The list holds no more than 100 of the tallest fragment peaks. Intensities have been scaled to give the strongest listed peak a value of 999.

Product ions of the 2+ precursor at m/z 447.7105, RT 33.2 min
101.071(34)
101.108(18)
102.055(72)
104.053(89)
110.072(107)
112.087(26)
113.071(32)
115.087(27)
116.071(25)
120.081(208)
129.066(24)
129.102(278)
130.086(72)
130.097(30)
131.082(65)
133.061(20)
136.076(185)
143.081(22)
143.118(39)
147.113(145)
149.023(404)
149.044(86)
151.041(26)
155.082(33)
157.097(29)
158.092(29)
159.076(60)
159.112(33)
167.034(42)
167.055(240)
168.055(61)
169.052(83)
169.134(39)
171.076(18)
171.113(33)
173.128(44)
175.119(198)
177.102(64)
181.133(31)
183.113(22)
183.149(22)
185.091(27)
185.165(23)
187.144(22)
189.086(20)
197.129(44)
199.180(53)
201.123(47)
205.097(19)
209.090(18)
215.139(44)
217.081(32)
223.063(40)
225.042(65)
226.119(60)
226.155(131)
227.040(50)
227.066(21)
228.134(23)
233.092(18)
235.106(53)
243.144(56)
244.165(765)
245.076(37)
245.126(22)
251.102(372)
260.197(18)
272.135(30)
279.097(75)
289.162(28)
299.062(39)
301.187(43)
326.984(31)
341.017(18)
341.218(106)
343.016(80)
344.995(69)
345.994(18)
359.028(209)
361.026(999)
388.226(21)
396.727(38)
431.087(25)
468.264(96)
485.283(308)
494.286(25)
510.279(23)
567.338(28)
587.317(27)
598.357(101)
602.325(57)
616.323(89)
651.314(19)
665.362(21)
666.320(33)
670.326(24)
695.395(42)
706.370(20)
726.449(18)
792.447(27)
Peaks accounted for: 175.119 -> y1 +R; 289.162 -> y2 +N; 388.226 -> y3 +V; 485.283 -> y4 +P; 243.144 -> y4²⁺; 616.323 -> y5 +M; 279.097 -> b2 +DY; 158.092 -> y1-NH3; 272.135 -> y2-NH3; 251.102 -> a2; 104.053 -> immonium M; 112.087 -> immonium R-NH3; 136.076 -> immonium Y
Best candidate: DYMPVNR (confidence 95%)
Modifications: none
Monoisotopic mass: 893.4065 Da
Precursor error: -0.1 ppm
Bond coverage: 5 of 6
Protein: Dynein heavy chain, cytoplasmic (Dhc64C, P37276)
Residues: 2865-2871
Organism: Drosophila melanogaster

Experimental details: Sample species: Drosophila melanogaster. Enzyme used for proteolysis: trypsin. The peptide ions were fragmented by HCD; the mass spectrometer was Q Exactive.